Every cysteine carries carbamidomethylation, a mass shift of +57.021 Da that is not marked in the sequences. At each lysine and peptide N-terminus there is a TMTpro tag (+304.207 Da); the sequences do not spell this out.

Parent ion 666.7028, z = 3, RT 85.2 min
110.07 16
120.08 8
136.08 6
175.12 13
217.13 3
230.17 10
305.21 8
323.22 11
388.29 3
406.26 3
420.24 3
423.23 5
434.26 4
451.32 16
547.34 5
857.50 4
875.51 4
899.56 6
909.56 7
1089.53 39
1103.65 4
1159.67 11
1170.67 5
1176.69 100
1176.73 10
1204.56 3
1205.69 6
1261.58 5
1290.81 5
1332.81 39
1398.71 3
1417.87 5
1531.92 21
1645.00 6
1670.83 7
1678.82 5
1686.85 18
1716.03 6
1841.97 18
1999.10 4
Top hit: KGN[Deamidated]FNYIEFTR
Chance of being right: 99%
Next best: -
Formula: C80[13C]14H142N18[15N]4O25
Calculated mass: 1997.0868 Da
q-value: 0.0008
Measured neutral mass: 1997.087 Da
Fragment annotation: 175.12 y1; 423.23 y3; 1089.53 y8; 1204.56 y9; 1261.58 y10; 909.56 b3; 1170.67 b5; 120.08 immonium F; 136.08 immonium Y; 305.21 intact tag

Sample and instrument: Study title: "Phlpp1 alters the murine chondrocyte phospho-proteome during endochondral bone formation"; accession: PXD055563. Sample source (organism): Mus musculus. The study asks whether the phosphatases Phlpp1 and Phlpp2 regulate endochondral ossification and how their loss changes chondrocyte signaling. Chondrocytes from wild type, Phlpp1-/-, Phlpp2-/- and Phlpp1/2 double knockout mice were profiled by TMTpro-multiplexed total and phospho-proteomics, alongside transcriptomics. Experimental condition: material: chondrocytes; extract: total protein (unenriched); fraction: 11. For digestion, trypsin was used. Run on Orbitrap Fusion Lumos.